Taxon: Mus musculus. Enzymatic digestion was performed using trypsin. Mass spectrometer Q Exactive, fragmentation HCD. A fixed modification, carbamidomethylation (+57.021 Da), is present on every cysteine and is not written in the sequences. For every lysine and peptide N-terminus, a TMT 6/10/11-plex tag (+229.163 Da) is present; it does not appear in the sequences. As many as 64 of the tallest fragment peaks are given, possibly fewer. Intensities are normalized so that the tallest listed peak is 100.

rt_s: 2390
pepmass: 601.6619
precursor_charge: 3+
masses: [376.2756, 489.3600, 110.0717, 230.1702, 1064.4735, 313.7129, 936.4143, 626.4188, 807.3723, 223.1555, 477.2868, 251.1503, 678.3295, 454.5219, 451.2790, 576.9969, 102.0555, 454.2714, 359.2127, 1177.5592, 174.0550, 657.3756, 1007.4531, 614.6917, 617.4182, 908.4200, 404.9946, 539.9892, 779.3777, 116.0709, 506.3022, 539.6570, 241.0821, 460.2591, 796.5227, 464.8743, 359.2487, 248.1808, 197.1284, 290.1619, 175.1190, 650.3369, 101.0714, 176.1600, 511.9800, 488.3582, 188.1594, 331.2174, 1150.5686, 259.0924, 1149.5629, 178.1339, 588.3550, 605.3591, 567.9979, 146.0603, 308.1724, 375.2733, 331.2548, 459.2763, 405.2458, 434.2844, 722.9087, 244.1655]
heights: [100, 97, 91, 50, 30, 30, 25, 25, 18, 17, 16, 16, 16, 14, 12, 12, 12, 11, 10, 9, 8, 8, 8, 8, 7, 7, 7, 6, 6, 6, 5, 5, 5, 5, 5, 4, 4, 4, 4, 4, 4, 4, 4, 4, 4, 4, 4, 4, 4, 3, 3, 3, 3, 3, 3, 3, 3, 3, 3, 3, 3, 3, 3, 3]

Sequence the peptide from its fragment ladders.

Charge 3+ and m/z 601.6619 put the neutral mass of the precursor at 1801.964 Da.

From a start of water plus a proton (19.018), the y ions read from the C-terminal end:
y1 376.2756: +357.2578 = K(+229.16)
y2 489.3600: +113.0844 = L/I
y3 626.4188: +137.0588 = H
y5 796.5227: +170.1039 = a gap, perhaps A + V, or G + L/I
MH+ exceeds the last y ion by 1006.45, corresponding to a gap, not read here

b ions read from the N-terminal end; the starting point is a proton (1.007):
b1 359.2127: +358.2054 = E with the terminal +229.16
b2 460.2591: +101.0464 = T
b 678.3295: +218.0704 = a gap, perhaps A + M(+15.99), or M + S
b 807.3723: +129.0428 = E
b 936.4143: +129.0420 = E
b 1007.4531: +71.0388 = A
b 1064.4735: +57.0204 = G
b 1177.5592: +113.0857 = L/I
Last b -> MH+ - H2O (whole peptide): 607.40 = a gap, not read here

From these steps alone: ET[218.0704]EEAGLHLK. Each L may be isoleucine.

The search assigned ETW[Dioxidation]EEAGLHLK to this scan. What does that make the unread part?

W[Dioxidation] weighs 218.069, for the gap of 218.0704.
The whole peptide comes to 1801.962 Da, against 1801.964 measured.

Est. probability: 90%
Fragment matches: 102.0555 imm(E); 110.0717 imm(H); 223.1555 internal LH-CO; 230.1702 intact tag; 241.0821 internal EE-H2O; 251.1503 internal LH; 259.0924 internal EE; 308.1724 internal GLH; 313.7129 y3^2+; 331.2174 a1; 359.2127 b1; 359.2487 y1-NH3; 376.2756 y1; 434.2844 y6^2+; 460.2591 b2; 489.3600 y2; 626.4188 y3; 650.3369 a3; 678.3295 b3; 779.3777 a4; 796.5227 y5; 807.3723 b4; 908.4200 a5; 936.4143 b5; 1007.4531 b6; 1064.4735 b7; 1149.5629 a8; 1150.5686 a8 isotope; 1177.5592 b8